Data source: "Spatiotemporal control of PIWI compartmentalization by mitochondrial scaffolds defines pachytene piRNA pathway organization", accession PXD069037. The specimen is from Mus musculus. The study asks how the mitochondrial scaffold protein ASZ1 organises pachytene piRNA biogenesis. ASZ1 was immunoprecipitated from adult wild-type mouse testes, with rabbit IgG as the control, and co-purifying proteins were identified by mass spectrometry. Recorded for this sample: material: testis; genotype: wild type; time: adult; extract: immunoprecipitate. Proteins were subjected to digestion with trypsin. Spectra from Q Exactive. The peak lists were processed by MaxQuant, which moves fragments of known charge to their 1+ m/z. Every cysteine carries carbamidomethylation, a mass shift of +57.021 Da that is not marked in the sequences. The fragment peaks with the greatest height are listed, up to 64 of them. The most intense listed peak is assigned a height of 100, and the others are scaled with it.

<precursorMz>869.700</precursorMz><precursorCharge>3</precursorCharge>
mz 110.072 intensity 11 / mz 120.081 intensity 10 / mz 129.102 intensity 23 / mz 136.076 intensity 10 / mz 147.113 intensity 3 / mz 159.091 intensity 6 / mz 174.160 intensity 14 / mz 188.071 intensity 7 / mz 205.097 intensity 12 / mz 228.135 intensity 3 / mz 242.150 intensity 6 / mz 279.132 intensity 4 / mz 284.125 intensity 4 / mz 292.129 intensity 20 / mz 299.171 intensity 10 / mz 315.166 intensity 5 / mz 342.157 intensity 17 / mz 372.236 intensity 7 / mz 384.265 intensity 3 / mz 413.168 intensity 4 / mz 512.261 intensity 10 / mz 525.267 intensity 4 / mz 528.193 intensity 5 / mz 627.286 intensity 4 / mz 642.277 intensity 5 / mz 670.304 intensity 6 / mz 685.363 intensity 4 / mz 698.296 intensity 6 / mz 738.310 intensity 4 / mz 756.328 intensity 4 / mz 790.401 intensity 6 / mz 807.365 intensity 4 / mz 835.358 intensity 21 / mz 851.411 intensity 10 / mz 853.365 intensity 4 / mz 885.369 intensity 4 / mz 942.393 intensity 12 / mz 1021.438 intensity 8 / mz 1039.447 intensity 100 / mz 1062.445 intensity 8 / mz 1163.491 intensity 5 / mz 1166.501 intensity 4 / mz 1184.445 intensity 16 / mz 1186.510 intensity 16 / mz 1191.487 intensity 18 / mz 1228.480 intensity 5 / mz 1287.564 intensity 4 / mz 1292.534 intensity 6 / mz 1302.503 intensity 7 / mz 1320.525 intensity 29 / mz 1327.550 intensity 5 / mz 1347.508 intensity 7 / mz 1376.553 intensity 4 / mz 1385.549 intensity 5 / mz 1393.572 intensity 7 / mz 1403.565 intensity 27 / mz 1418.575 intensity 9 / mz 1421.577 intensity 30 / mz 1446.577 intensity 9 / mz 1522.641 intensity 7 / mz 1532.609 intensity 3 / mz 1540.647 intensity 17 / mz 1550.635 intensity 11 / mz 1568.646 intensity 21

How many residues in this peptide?
Peptide length = 22 residues.

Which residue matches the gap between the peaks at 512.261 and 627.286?
The two peaks differ by 115.025; this matches aspartate (D), residue mass 115.027.

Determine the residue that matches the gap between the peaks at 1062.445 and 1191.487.
The gap equals 129.042 and corresponds to glutamate (E), which has a residue mass of 129.043.

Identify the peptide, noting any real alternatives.
SKRPSECGCEETFPGEEDGLHW
Conf.: firm

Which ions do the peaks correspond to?
imm H (110.072), imm F (120.081), imm W (159.091), y1 (205.097), int. PGE (284.125), y2 (342.157), b3 (372.236), int. PGEE (413.168), y4 (512.261), int. PGEED (528.193), y5 (627.286), b6 (685.363), y6 (756.328), y7 (885.369), y8 (942.393), y9-18 (1021.438), y9 (1039.447), b9 (1062.445), a10 (1163.491), y10 (1186.510), b10 (1191.487), y11 (1287.564), a11 (1292.534), b11 (1320.525), b12-18 (1403.565), b12 (1421.577), a13 (1540.647), b13-18 (1550.635), b13 (1568.646)